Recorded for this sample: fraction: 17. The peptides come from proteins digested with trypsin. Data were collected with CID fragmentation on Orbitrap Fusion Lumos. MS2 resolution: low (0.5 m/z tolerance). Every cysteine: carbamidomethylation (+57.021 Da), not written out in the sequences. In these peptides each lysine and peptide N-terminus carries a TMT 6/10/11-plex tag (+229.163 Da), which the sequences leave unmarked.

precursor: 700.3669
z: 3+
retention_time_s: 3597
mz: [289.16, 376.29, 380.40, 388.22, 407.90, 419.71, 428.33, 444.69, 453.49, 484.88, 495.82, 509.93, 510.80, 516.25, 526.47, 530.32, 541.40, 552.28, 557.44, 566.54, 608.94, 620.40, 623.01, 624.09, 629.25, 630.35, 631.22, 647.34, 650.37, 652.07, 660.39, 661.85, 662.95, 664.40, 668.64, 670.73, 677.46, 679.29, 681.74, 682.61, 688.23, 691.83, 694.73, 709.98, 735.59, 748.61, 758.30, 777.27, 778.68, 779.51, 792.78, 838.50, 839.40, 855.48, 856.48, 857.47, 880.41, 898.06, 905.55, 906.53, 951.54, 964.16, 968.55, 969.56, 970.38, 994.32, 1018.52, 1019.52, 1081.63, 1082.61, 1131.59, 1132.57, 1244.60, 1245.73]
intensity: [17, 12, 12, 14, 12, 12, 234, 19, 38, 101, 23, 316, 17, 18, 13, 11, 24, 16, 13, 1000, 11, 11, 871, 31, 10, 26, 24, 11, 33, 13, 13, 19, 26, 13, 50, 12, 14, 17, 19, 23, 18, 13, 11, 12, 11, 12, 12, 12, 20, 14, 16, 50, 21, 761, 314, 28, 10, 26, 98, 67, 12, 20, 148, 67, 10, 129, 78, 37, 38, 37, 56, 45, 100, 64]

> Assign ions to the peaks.
630.35 -> y5 | 855.48 -> y7 +PQ | 428.33 -> y7++ | 968.55 -> y8 +I | 484.88 -> y8++ | 1081.63 -> y9 +I | 541.40 -> y9++ | 905.55 -> b6 | 1018.52 -> b7 +I | 509.93 -> b7++ | 1131.59 -> b8 +I | 566.54 -> b8++ | 1244.60 -> b9 +I | 623.01 -> b9++ | 838.50 -> y7-NH3 | 839.40 -> y7-NH3 isotope | 906.53 -> b6 isotope | 969.56 -> y8 isotope | 1019.52 -> b7 isotope | 1132.57 -> b8 isotope | 1245.73 -> b9 isotope

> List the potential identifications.
DANSCQIIIPQNQVNR, almost certain, 99%